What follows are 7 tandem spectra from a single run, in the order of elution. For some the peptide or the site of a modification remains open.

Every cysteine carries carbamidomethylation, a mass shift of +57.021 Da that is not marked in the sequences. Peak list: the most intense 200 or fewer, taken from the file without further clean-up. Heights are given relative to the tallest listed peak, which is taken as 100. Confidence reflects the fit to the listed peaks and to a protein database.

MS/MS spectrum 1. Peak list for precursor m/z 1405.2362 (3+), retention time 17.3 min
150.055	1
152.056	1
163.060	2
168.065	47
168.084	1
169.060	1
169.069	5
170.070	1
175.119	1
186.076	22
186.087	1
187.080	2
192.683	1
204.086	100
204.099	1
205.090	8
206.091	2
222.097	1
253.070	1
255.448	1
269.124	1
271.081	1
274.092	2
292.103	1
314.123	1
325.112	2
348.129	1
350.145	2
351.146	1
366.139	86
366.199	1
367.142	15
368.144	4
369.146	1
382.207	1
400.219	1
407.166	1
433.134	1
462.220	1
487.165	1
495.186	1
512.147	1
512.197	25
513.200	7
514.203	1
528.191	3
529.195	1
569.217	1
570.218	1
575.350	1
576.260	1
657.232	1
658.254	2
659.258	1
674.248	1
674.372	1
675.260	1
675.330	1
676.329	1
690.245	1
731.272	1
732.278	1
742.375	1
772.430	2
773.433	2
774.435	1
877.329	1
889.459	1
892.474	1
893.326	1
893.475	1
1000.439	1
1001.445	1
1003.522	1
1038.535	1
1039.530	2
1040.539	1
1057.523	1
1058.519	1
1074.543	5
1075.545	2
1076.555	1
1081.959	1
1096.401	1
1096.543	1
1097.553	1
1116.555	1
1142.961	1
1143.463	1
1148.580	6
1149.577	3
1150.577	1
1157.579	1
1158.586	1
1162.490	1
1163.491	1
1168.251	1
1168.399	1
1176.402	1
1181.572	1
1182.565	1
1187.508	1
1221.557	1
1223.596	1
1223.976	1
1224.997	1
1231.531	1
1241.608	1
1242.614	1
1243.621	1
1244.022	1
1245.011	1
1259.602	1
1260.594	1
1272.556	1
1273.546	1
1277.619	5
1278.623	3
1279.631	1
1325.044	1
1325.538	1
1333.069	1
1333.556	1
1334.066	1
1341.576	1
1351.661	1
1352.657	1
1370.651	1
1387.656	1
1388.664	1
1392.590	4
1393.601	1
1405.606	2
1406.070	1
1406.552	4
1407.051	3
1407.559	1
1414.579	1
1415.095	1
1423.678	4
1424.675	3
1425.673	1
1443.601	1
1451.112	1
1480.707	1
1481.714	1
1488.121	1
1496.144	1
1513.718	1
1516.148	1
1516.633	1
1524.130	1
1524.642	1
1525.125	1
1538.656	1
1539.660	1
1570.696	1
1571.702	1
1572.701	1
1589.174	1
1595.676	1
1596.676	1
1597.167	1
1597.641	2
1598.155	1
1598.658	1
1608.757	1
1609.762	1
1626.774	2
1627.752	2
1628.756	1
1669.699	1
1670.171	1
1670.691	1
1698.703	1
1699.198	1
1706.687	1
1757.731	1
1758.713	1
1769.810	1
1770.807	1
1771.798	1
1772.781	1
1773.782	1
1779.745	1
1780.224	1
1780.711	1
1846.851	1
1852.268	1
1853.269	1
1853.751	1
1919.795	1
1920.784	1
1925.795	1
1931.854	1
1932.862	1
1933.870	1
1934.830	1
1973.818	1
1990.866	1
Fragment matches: none
Proposed peptides: not identified
Observed mass: 4212.687 Da

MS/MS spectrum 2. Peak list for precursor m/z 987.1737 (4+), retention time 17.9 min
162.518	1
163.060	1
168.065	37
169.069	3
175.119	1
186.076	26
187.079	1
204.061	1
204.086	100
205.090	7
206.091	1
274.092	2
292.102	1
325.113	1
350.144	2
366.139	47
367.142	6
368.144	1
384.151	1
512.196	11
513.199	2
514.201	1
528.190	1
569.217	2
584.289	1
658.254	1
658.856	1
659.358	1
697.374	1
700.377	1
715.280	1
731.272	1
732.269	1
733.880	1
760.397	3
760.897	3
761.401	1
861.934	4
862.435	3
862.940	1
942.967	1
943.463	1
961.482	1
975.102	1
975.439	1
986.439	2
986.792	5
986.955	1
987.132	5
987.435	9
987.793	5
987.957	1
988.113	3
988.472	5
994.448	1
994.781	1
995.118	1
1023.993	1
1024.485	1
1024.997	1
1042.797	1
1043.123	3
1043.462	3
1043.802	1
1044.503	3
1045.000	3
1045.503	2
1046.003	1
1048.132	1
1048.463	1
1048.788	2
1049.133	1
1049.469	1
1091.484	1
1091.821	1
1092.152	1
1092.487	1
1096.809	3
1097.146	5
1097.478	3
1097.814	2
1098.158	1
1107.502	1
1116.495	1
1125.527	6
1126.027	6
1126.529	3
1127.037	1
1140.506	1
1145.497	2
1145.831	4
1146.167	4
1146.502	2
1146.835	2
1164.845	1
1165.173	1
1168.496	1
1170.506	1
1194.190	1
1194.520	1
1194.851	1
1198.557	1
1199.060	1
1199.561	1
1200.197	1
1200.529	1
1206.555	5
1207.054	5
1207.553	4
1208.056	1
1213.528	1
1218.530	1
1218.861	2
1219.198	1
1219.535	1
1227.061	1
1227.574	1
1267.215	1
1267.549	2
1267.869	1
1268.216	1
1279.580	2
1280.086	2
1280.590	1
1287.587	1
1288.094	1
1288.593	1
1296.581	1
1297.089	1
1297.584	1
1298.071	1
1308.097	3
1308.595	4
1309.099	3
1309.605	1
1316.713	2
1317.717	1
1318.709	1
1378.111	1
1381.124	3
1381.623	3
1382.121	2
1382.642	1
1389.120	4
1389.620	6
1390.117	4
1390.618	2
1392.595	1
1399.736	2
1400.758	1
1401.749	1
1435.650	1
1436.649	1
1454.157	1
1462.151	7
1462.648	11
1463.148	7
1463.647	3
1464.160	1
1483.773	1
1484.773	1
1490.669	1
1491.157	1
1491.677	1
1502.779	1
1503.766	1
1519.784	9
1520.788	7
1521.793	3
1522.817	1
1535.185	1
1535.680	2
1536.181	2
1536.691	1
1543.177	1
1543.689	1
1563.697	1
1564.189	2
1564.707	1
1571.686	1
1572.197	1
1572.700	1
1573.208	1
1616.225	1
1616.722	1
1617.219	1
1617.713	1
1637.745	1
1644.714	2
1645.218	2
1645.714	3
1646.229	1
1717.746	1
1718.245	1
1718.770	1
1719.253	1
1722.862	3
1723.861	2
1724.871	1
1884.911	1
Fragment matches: none
Proposed peptides: no confident match
Observed mass: 3944.666 Da

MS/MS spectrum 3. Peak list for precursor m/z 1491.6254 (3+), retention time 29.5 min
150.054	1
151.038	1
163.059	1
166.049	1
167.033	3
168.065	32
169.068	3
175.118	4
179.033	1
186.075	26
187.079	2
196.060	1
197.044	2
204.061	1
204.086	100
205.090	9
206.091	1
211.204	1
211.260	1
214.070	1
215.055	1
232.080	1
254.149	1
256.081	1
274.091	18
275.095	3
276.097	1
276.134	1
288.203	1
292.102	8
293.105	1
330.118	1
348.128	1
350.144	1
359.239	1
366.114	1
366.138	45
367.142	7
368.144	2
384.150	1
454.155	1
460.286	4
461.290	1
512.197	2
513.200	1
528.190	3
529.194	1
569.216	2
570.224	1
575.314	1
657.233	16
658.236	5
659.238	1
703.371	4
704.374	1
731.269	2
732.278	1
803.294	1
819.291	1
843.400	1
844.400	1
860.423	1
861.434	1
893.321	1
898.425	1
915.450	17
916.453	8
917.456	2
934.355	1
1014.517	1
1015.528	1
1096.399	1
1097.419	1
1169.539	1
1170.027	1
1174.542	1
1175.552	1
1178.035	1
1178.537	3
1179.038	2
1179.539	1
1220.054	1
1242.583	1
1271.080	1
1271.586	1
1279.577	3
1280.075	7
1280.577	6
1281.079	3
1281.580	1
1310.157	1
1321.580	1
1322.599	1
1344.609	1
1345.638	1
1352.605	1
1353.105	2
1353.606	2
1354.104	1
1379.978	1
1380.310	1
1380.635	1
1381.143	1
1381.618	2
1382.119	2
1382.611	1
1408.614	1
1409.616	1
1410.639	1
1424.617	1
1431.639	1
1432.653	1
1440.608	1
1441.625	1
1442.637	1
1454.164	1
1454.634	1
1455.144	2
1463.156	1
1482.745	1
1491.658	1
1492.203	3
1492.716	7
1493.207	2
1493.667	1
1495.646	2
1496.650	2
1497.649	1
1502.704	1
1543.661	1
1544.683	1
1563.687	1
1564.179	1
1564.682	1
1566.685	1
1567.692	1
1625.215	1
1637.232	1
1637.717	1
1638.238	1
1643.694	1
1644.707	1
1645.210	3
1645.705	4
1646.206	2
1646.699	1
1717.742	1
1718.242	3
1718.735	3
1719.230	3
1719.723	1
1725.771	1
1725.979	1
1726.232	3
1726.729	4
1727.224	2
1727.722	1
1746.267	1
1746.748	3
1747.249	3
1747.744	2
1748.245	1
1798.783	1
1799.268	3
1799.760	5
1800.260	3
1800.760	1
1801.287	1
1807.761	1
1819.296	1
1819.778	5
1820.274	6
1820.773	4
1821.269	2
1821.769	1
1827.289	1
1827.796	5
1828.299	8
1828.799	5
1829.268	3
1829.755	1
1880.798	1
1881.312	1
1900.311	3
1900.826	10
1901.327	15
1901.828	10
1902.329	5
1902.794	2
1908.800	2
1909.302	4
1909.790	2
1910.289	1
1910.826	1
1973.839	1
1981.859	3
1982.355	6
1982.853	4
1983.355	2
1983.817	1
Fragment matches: 168.065 HexNAc-2H2O, 169.068 HexNAc-2H2O iso1, 175.118 y1+, 186.075 HexNAc-H2O, 187.079 HexNAc-H2O iso1, 204.086 HexNAc, 205.090 HexNAc iso1, 206.091 HexNAc iso2, 276.134 int. FQ, 366.138 HexHexNAc, 367.142 HexHexNAc iso1, 368.144 HexHexNAc iso2, 460.286 y4+, 461.290 y4+ iso1, 512.197 HexHexNAcFuc, 513.200 HexHexNAcFuc iso1, 528.190 Hex2HexNAc, 529.194 Hex2HexNAc iso1, 575.314 y5+, 703.371 y6+, 704.374 y6+ iso1, 843.400 b8-NH3+, 844.400 b8-NH3+ iso1, 915.450 y8+, 916.453 y8+ iso1, 917.456 y8+ iso2, 1014.517 y9+, 1015.528 y9+ iso1, 1174.542 y10+, 1175.552 y10+ iso1, 1178.035 Y0++, 1178.537 Y0++ iso1, 1179.038 Y0++ iso2, 1179.539 Y0++ iso3, 1279.577 Y1++, 1280.075 Y1++ iso1, 1280.577 Y1++ iso2, 1281.079 Y1++ iso3, 1344.609 y12-CH4SO+, 1408.614 y12+, 1409.616 y12+ iso1, 1431.639 y13-CH4SO+, 1432.653 y13-CH4SO+ iso1, 1495.646 y13+, 1496.650 y13+ iso1, 1497.649 y13+ iso2
Proposed peptides:
- GLTFQQNASSM[Oxidation]CVPDQDTAIR with an N-glycan of about 2118 Da, composition not settled	90%
Observed mass: 4471.854 Da

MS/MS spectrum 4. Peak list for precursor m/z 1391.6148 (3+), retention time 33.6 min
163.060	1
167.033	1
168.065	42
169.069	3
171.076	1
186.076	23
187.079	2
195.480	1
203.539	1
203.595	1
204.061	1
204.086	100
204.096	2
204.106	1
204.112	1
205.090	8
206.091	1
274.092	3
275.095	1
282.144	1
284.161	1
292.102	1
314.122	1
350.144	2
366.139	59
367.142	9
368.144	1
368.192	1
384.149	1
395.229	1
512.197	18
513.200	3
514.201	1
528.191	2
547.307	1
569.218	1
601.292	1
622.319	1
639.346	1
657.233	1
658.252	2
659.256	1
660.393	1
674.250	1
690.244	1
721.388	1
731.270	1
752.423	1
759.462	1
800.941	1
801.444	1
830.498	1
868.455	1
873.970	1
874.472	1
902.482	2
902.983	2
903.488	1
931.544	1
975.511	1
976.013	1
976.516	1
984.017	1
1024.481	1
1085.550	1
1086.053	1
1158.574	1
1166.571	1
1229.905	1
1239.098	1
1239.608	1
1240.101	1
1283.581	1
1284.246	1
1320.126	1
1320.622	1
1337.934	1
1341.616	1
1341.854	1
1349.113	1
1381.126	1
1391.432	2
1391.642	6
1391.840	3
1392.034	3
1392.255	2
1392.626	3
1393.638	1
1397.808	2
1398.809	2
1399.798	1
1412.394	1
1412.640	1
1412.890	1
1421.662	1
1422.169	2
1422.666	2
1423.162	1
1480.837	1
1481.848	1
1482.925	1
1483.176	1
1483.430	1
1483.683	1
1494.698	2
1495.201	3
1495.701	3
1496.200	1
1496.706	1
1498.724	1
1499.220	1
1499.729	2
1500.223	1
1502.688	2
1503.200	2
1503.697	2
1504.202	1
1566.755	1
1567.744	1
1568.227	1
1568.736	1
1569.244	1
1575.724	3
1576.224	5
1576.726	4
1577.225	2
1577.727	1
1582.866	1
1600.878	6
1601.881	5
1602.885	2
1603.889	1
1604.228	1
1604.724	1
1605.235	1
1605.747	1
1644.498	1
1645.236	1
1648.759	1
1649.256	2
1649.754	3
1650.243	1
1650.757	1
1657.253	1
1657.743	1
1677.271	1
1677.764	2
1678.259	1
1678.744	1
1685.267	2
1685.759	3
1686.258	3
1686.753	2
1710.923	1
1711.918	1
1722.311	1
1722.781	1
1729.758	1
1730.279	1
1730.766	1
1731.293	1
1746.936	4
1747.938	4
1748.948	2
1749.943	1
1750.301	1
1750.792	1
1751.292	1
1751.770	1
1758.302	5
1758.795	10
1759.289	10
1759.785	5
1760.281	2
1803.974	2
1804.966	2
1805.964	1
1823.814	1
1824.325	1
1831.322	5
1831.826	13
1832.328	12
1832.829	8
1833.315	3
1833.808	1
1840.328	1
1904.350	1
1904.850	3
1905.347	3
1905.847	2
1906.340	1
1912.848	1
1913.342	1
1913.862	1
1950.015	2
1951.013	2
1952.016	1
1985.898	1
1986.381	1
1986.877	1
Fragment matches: none
Proposed peptides: unidentified
Observed mass: 4171.823 Da

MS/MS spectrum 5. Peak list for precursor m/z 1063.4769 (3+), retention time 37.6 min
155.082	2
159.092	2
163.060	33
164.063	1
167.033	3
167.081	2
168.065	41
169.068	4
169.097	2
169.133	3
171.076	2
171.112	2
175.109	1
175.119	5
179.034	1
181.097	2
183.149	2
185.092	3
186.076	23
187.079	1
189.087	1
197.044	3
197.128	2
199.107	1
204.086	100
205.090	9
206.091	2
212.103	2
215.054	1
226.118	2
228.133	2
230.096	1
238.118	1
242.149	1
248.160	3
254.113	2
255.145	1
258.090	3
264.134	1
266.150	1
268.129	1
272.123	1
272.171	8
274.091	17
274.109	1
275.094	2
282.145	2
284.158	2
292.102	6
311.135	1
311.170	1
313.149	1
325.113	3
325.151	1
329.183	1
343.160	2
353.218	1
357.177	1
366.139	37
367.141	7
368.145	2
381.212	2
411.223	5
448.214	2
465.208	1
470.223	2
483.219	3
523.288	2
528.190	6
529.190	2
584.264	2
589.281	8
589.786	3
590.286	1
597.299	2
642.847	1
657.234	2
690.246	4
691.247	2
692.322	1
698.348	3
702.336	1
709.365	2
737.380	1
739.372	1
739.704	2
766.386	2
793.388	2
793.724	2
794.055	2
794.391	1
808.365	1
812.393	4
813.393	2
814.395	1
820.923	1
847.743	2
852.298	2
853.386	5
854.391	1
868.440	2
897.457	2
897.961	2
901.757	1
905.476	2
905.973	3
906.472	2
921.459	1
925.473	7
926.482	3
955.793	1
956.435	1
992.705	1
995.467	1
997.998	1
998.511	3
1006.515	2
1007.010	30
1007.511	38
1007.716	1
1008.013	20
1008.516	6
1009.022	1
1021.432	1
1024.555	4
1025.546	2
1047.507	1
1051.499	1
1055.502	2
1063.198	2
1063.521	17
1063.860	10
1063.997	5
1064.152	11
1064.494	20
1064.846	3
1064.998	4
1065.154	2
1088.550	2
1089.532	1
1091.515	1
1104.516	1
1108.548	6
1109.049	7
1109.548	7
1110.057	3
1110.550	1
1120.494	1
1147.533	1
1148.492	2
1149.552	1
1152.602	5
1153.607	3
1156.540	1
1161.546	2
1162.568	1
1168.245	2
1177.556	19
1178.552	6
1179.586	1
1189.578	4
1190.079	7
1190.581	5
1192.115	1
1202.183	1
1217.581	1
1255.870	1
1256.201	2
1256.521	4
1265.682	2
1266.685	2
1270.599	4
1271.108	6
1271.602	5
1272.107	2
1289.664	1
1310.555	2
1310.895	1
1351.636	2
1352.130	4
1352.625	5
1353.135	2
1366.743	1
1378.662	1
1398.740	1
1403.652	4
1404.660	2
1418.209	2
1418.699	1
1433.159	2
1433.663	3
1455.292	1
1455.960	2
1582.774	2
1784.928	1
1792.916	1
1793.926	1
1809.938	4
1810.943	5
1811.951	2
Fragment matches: 159.092 imm W, 168.065 HexNAc-2H2O, 169.068 HexNAc-2H2O iso1, 186.076 HexNAc-H2O, 187.079 HexNAc-H2O iso1, 204.086 HexNAc, 205.090 HexNAc iso1, 206.091 HexNAc iso2, 228.133 b2+, 242.149 int. LQ, 248.160 y2+, 311.170 int. LNT-H2O, 325.151 b3-H2O+, 329.183 int. LNT, 343.160 b3+, 366.139 HexHexNAc, 367.141 HexHexNAc iso1, 368.145 HexHexNAc iso2, 411.223 y3+, 528.190 Hex2HexNAc, 529.190 Hex2HexNAc iso1, 597.299 y4+, 698.348 y5+, 739.372 Y2+++, 739.704 Y2+++ iso1, 793.388 Y3+++, 793.724 Y3+++ iso1, 794.055 Y3+++ iso2, 794.391 Y3+++ iso3, 812.393 y6+, 813.393 y6+ iso1, 814.395 y6+ iso2, 868.440 b8-NH3+, 905.476 Y0++, 905.973 Y0++ iso1, 906.472 Y0++ iso2, 925.473 y7+, 926.482 y7+ iso1, 1007.010 Y1++, 1007.511 Y1++ iso1, 1008.013 Y1++ iso2, 1008.516 Y1++ iso3, 1108.548 Y2++, 1109.049 Y2++ iso1, 1109.548 Y2++ iso2, 1110.057 Y2++ iso3, 1152.602 y9+, 1153.607 y9+ iso1, 1189.578 Y3++, 1190.079 Y3++ iso1, 1190.581 Y3++ iso2, 1265.682 y10+, 1266.685 y10+ iso1, 1270.599 Y4++, 1271.108 Y4++ iso1, 1271.602 Y4++ iso2, 1272.107 Y4++ iso3, 1351.636 Y5++, 1352.130 Y5++ iso1, 1352.625 Y5++ iso2, 1353.135 Y5++ iso3, 1809.938 Y0+, 1810.943 Y0+ iso1, 1811.951 Y0+ iso2
Proposed peptides:
- LNDTTLQVLNTWYTK, glycosylated (about 1378 Da of glycan, composition uncertain)	90%
Observed mass: 3187.409 Da

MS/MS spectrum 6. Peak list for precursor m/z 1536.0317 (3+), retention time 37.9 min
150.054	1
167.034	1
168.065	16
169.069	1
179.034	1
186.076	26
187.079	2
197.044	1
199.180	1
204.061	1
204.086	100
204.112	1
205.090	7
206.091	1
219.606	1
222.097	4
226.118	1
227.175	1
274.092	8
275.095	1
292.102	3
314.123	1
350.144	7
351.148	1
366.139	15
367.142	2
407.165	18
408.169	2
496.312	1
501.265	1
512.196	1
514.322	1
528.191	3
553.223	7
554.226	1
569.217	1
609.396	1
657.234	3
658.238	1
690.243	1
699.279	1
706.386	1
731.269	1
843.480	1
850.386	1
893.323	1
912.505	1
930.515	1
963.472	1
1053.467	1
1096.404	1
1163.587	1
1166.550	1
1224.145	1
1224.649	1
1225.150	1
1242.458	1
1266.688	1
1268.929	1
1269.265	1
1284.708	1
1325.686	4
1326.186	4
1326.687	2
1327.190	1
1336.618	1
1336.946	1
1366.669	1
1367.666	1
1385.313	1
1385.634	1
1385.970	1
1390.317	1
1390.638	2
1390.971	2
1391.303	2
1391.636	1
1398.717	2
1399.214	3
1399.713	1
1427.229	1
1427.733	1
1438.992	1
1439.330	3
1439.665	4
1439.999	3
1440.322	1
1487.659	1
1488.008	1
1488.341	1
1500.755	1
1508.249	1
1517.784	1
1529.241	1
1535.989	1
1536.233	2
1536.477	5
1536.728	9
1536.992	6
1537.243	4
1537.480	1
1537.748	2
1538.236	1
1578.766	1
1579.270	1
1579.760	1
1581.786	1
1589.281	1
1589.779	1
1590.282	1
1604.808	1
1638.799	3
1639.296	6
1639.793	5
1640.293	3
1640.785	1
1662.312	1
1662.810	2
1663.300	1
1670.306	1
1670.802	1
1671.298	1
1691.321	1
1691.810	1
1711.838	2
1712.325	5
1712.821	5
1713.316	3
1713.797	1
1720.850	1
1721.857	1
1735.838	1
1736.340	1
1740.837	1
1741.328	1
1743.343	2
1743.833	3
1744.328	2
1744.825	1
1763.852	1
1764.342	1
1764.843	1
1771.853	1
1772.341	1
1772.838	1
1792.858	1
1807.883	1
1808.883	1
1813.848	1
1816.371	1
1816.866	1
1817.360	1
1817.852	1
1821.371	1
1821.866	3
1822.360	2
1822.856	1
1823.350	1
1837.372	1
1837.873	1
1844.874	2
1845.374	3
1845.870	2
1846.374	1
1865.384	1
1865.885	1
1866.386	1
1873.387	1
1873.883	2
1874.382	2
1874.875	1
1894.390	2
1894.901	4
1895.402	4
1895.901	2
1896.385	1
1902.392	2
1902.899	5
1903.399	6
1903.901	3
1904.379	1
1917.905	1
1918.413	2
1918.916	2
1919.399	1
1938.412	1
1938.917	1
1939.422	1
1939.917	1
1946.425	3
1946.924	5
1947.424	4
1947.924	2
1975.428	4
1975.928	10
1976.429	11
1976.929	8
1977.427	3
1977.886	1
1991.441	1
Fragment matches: none
Proposed peptides: unknown
Observed mass: 4605.073 Da

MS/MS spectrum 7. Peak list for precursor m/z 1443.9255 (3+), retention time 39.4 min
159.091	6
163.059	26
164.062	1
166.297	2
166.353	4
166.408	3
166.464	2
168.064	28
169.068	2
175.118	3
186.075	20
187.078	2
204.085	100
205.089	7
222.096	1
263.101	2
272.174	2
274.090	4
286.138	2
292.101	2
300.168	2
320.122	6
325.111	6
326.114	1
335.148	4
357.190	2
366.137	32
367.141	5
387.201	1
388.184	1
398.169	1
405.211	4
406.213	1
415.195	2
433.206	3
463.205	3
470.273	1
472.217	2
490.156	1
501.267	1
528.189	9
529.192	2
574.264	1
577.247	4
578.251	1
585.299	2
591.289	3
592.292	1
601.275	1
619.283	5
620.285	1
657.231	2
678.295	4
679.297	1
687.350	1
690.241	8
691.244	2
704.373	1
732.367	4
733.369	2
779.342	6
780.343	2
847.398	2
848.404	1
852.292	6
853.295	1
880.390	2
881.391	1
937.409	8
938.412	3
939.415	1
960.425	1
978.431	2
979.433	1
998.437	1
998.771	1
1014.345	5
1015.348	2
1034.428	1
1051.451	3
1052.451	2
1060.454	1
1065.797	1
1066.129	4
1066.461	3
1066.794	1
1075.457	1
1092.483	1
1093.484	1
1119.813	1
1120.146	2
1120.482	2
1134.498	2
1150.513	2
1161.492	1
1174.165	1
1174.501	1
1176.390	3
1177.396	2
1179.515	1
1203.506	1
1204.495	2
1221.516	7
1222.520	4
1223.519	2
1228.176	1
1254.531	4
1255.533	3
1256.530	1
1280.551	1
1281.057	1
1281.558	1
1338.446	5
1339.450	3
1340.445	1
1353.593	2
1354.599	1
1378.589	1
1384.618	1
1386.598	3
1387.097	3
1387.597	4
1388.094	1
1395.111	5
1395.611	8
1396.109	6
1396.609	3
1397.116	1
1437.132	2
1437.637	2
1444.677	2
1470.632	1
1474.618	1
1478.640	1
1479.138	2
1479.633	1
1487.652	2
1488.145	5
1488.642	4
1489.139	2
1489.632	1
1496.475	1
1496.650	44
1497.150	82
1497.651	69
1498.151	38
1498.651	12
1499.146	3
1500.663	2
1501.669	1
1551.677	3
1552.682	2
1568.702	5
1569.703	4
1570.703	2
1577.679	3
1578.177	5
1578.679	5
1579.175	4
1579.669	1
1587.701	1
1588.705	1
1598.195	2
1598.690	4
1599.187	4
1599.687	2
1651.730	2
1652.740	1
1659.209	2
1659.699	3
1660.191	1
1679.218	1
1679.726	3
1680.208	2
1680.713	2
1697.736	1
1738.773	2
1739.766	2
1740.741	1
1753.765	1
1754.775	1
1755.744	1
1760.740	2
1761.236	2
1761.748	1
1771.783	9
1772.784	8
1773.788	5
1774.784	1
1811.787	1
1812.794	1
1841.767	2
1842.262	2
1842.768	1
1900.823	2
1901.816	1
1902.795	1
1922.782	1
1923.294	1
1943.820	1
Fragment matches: 159.091 imm W, 168.064 HexNAc-2H2O, 169.068 HexNAc-2H2O iso1, 175.118 y1+, 186.075 HexNAc-H2O, 187.078 HexNAc-H2O iso1, 204.085 HexNAc, 205.089 HexNAc iso1, 263.101 b2+, 272.174 int. LW-CO, 286.138 int. DGL, 300.168 int. LW, 320.122 b3+, 335.148 y2+, 357.190 int. GLW, 366.137 HexHexNAc, 367.141 HexHexNAc iso1, 405.211 a4+, 406.213 a4+ iso1, 415.195 b4-H2O+, 433.206 b4+, 463.205 y3+, 470.273 int. GLWI, 472.217 int. DGLW, 490.156 int. DMNE, 528.189 Hex2HexNAc, 529.192 Hex2HexNAc iso1, 577.247 y4+, 578.251 y4+ iso1, 591.289 a5+, 592.292 a5+ iso1, 619.283 b5+, 620.285 b5+ iso1, 678.295 y5+, 679.297 y5+ iso1, 704.373 a6+, 732.367 b6+, 733.369 b6+ iso1, 779.342 y6+, 780.343 y6+ iso1, 847.398 b7+, 848.404 b7+ iso1, 880.390 y7+, 881.391 y23+++, 937.409 y8+, 938.412 y8+ iso1, 939.415 y8+ iso2, 978.431 b8+, 979.433 b8+ iso1, 1034.428 y9-NH3+, 1051.451 y9+, 1052.451 y9+ iso1, 1065.797 Y2+++, 1066.129 Y2+++ iso1, 1066.461 Y2+++ iso2, 1066.794 Y2+++ iso3, 1092.483 b9+, 1093.484 b9+ iso1, 1119.813 Y3+++, 1120.146 Y3+++ iso1, 1120.482 Y3+++ iso2, 1150.513 y10+, 1204.495 b10-NH3+, 1221.516 b10+, 1222.520 b10+ iso1, 1223.519 b10+ iso2, 1395.111 Y0++, 1395.611 Y0++ iso1, 1396.109 Y0++ iso2, 1396.609 Y0++ iso3, 1496.650 Y1++, 1497.150 Y1++ iso1, 1497.651 Y1++ iso2, 1498.151 Y1++ iso3, 1551.677 y14-NH3+, 1552.682 y14-NH3+ iso1, 1568.702 y14+, 1569.703 y14+ iso1, 1570.703 y14+ iso2, 1598.195 Y2++, 1598.690 Y2++ iso1, 1599.187 Y2++ iso2, 1599.687 Y2++ iso3, 1679.218 Y3++, 1679.726 y15-H2O+, 1738.773 b15+, 1739.766 b15+ iso1
Proposed peptides:
- FDGLWIDMNEPSSFVNGTTTNQCR plus an N-glycan near 1541 Da; its composition is open	90%
Observed mass: 4328.755 Da

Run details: The proteins were cleaved with trypsin. MS2 fragmentation method: HCD.